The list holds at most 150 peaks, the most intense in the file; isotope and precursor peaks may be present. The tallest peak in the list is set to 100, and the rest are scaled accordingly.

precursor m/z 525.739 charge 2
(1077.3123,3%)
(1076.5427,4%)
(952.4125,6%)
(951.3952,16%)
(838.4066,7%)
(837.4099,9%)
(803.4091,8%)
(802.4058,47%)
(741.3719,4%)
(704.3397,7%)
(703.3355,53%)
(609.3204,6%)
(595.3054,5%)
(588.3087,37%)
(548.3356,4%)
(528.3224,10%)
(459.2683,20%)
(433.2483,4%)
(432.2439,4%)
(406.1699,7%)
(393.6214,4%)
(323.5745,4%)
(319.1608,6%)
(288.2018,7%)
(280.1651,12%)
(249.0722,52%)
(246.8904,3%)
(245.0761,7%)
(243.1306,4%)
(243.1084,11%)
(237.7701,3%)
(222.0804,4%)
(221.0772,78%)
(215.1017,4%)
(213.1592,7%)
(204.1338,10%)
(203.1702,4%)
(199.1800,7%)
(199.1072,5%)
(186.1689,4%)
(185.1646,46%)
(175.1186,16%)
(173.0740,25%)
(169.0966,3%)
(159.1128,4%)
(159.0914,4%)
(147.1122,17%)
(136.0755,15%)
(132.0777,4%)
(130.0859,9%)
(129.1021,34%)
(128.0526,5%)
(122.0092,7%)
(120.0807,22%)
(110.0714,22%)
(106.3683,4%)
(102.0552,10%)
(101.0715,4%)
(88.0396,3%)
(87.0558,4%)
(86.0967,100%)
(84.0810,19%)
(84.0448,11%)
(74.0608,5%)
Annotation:
y_1 +R 175.1186
y_2 +L 288.2018
y_4 +GN 459.2683
y_5 +E 588.3087
y_6 +D 703.3355
y_7 +V 802.4058
y_8 +C[Methylthio] 951.3952
b_2 +VC[Methylthio] 249.0722
a_2 221.0772
int VD 215.1017
int DE 245.0761
imm(E-H2O) 84.0448
imm(L/I) 86.0967
imm(N) 87.0558
imm(D) 88.0396
imm(E) 102.0552
a_2 iso1 222.0804
y_6 iso1 704.3397
y_7 iso1 803.4091
Best match: VC[Methylthio]VDEGNLR
Estimated confidence: 99%
PTMs: methylthio (MMTS) blocking on C2 | Calculated monoisotopic mass: 1049.4634 Da | Explained intensity: 54% | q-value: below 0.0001 | Source protein: dihydropyrimidinase (LOC103509550, A0A1S3D1S6) | Taxon: Diaphorina citri | Neutral mass: 1049.463 Da

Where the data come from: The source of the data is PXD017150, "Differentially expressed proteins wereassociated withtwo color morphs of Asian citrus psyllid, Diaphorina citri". Sampled organism(s): Diaphorina citri. Proteolysis: trypsin. Mass spectrometer: Q Exactive.